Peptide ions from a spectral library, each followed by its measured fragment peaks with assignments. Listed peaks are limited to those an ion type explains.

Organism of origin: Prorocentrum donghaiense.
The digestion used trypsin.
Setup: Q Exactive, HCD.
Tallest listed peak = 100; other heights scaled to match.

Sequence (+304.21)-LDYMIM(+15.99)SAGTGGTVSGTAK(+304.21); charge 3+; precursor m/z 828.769
104.05	21	Imm-M
136.08	21	Imm-Y
141.07	12	internal SA-H2O
159.08	26	internal SA
198.09	16	internal SAG-H2O
216.10	19	internal SAG
217.06	29	internal M(+15.99)S-H2O
235.07	14	internal M(+15.99)S
305.21	34	intact tag
418.29	43	b1
451.31	75	y1
522.35	34	y2
533.32	61	b2
623.40	15	y3
680.42	52	y4
696.38	62	b3
749.44	23	y5-H2O
767.45	100	y5
866.52	19	y6
940.51	73	b5
1081.61	14	y9
1087.54	20	b6
Match confidence: secure

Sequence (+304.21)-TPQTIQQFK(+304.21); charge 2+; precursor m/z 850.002
305.21	28	intact tag
309.16	10	internal PQT-H2O
327.17	10	internal PQT
378.26	7	a1
406.26	100	b1
440.25	8	internal PQTI
451.32	49	y1
598.38	33	y2
696.36	8	internal PQTIQQ
732.42	10	b4
837.47	12	y4-NH3
845.50	7	b5
854.50	20	y4
967.58	7	y5
1293.74	73	y8
Match confidence: secure

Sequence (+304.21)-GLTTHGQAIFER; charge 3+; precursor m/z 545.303
110.07	100	Imm-H
158.09	5	y1-NH3
175.12	21	y1
186.09	3	internal GQ
195.09	6	internal HG
257.12	3	internal GQA
305.21	3	intact tag
362.23	19	b1
447.32	3	a2
451.23	7	y3
475.32	12	b2
500.28	6	b7++
535.80	6	b8++
558.35	7	b3-H2O
564.31	3	y4
576.36	8	b3
635.35	10	y5
659.40	9	b4-H2O
677.41	8	b4
763.41	8	y6
820.43	32	y7
957.49	6	y8
Match confidence: secure

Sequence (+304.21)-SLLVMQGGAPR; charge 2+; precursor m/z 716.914
175.12	56	y1
255.15	100	y2-NH3
272.17	30	y2
305.21	33	intact tag
392.24	82	b1
457.25	30	y5
505.33	43	b2
618.41	55	b3
815.42	50	y8
928.51	53	y9
1041.58	56	y10
Match confidence: secure

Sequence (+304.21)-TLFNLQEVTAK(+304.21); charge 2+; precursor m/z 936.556
305.21	66	intact tag
406.26	66	b1
451.32	100	y1
519.34	58	b2
522.35	32	y2
623.40	52	y3
638.42	13	a3
666.41	41	b3
722.47	13	y4
780.45	68	b4
893.53	36	b5
979.56	21	y6
1021.60	29	b6
1150.63	40	b7
Match confidence: secure

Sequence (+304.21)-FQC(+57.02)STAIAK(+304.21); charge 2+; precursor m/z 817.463
305.21	43	intact tag
424.28	19	a1
451.32	84	y1
452.28	100	b1
522.35	57	y2
580.34	53	b2
910.42	20	b5-H2O
928.44	19	b5
982.46	13	b6-NH3
999.48	59	b6
1112.56	42	b7
1183.62	22	b8
Match confidence: secure